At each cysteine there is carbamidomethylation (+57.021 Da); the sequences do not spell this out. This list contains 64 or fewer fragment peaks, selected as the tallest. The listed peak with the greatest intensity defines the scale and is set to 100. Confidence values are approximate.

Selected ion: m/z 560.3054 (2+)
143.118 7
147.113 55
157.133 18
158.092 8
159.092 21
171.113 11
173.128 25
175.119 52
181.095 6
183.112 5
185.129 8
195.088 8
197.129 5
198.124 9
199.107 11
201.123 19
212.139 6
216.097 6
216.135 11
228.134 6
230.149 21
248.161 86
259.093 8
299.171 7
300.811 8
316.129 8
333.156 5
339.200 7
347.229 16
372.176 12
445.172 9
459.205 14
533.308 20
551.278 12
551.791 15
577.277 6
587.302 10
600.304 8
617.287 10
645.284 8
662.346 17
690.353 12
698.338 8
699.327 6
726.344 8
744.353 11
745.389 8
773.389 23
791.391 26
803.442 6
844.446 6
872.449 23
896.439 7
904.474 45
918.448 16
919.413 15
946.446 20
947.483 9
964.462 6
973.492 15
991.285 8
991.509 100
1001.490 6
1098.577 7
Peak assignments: 147.11 -> y1 +K, 248.16 -> y2 +T, 347.23 -> y3 +V, 533.31 -> y4 +W, 662.35 -> y5 +E, 791.39 -> y6 +E, 904.47 -> y7 +L, 991.51 -> y8 +S, 216.14 -> b2 +KS, 587.30 -> b5 +LEE, 773.39 -> b6 +W, 872.45 -> b7 +V, 973.49 -> b8 +T, 230.15 -> y2-H2O, 198.12 -> b2-H2O, 199.11 -> b2-NH3, 745.39 -> a6, 551.79 -> precursor-NH3++, 173.13 -> internal-SL-CO, 183.11 -> internal-SL-H2O, 201.12 -> internal-SL, 259.09 -> internal-EE, 316.13 -> internal-EW, 372.18 -> internal-LEE, 445.17 -> internal-EEW, 459.21 -> internal-SLEE, 159.09 -> immonium W
Rank 1: KSLEEWVTK (99%)
Modified residues: none
Theoretical neutral mass: 1118.5972 Da
Bond coverage: 8 of 8
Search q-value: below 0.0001
Precursor neutral mass: 1118.596 Da

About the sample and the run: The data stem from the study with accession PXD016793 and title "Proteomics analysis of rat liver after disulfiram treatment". Species: Rattus norvegicus. Cleavage enzyme: trypsin. Spectra were acquired by HCD fragmentation; the instrument was Q Exactive.